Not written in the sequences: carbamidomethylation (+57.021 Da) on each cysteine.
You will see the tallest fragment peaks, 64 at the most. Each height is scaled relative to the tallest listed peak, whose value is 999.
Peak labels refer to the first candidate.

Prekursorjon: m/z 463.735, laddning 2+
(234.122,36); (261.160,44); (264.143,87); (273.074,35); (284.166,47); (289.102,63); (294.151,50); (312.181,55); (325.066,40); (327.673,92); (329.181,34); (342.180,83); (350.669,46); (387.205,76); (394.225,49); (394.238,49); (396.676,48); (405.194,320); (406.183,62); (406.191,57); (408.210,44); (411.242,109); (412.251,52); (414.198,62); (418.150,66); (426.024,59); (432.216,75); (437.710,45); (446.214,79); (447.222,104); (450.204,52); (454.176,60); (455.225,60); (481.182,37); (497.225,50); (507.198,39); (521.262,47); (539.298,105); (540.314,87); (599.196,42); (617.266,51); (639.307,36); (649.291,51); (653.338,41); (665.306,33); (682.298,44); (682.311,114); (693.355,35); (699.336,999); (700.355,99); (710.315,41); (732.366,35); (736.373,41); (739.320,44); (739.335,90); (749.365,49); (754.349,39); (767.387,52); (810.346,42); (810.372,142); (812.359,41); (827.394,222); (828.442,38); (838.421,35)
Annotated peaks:
mz,ion
312.18,y2
394.23,y3-17
411.24,y3
414.20,y6(2+)
455.23,precursor-17(2+)
539.30,y4
682.31,y5-17
699.34,y5
810.37,y6-17
827.39,y6
Peptide: VQCQVHR, probability 0.99
PTMs: only the fixed ones
Calculated mass: 925.4552 Da
Intensity explained: 38%
Bonds covered: 5 of 6
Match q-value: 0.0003
Organism: Candidatus Lokiarchaeum

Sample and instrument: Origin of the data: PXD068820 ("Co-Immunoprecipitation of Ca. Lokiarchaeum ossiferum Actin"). The material is from Candidatus Lokiarchaeum ossiferum. Sample conditions: material: formaldehyde-crosslinked cell lysate; treatment: anti-Lokiactin antibody pull-down; extract: immunoprecipitation, on-bead digest. The protease here was trypsin. Analysis was carried out on timsTOF HT.